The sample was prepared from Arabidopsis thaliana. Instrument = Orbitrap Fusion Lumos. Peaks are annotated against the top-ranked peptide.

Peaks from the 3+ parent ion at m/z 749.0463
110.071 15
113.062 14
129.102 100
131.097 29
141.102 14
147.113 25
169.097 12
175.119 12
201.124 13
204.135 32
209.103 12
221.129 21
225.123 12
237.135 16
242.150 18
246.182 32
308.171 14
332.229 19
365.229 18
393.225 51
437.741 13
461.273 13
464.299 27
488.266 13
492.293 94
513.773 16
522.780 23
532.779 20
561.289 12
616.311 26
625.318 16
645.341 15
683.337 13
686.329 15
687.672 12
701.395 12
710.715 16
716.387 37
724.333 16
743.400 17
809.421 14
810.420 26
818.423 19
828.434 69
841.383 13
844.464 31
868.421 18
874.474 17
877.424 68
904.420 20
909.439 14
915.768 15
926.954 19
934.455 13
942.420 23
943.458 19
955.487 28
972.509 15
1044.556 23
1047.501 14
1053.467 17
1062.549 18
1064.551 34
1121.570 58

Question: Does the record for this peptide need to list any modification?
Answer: Yep: phosphorylation on S16.

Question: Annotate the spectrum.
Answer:
- 110.071: imm. H
- 129.102: y1-H2O
- 141.102: internal-PA-CO
- 147.113: y1
- 169.097: internal-PA
- 201.124: internal-SL
- 204.135: y2
- 209.103: internal-AH
- 237.135: internal-HV
- 242.150: internal-LQ
- 308.171: internal-AHV
- 332.229: y3
- 365.229: a4
- 393.225: b4
- 437.741: b9(2+)
- 461.273: y4
- 464.299: a5
- 488.266: b10(2+)
- 492.293: b5
- 522.780: b11-H2O(2+)
- 686.329: y12(2+)
- 687.672: y19(3+)
- 716.387: precursor-H3PO4(3+)
- 828.434: y16-H3PO4(2+)
- 841.383: y7
- 868.421: y16-H2O(2+)
- 874.474: b9
- 877.424: y16(2+)
- 926.954: y17(2+)
- 942.420: y8
- 972.509: y9-H3PO4
- 1044.556: b11-H2O
- 1053.467: y9-NH3
- 1062.549: b11

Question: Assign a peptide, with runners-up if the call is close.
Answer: IAAHVPAVDTSLQTNS(+79.97)VEKGK - 0.98